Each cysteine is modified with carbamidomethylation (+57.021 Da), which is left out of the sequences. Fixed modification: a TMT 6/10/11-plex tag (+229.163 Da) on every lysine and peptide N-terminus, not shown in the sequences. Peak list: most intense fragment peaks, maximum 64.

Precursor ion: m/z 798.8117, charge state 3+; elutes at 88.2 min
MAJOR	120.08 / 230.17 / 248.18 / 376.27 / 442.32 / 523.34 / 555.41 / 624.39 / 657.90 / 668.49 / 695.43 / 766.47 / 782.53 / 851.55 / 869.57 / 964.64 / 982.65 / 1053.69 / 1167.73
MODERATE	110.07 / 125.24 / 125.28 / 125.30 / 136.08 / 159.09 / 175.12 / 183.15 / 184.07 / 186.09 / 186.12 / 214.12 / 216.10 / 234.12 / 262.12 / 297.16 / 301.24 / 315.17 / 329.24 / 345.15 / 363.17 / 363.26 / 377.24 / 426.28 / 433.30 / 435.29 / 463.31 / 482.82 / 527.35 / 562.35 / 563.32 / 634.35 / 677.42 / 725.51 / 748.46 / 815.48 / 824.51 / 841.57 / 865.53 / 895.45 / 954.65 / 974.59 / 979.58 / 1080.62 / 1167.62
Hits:
1. VLIIGGSIANFTNVAATFK, 99%
Formula: C106[13C]8H186N24[15N]2O29 | Calculated monoisotopic mass: 2393.4088 Da | Error: +1.9 ppm | Bonds covered: 18 of 18 | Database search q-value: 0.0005 | Neutral mass: 2393.413 Da | Stretches of unproven order: none
Marked peaks: 120.08 (imm. F), 186.09 (int(AN)), 186.12 (int(NV-CO)), 214.12 (int(NV)), 216.10 (int(TN)), 230.17 (whole tag), 234.12 (int(NF-CO)), 262.12 (int(NF)), 297.16 (int(TNV-H2O)), 301.24 (a1+), 315.17 (int(TNV)), 329.24 (b1+), 345.15 (int(NFT-H2O)), 363.17 (int(NFT)), 376.27 (y1+), 442.32 (b2+), 523.34 (y2+), 555.41 (b3+), 624.39 (y3+), 668.49 (b4+), 677.42 (y4-H2O+), 695.43 (y4+), 725.51 (b5+), 748.46 (y5-H2O+), 766.47 (y5+), 782.53 (b6+), 841.57 (a7+), 851.55 (b7-H2O+), 865.53 (y6+), 869.57 (b7+), 954.65 (a8+), 964.64 (b8-H2O+), 979.58 (y7+), 982.65 (b8+), 1053.69 (b9+), 1080.62 (y8+), 1167.73 (b10+)

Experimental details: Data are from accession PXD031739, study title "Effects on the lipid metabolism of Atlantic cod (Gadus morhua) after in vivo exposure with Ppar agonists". Derived from Gadus morhua. Sample details: material: liver. The protease used was trypsin. How were the spectra acquired? On Q Exactive, using HCD.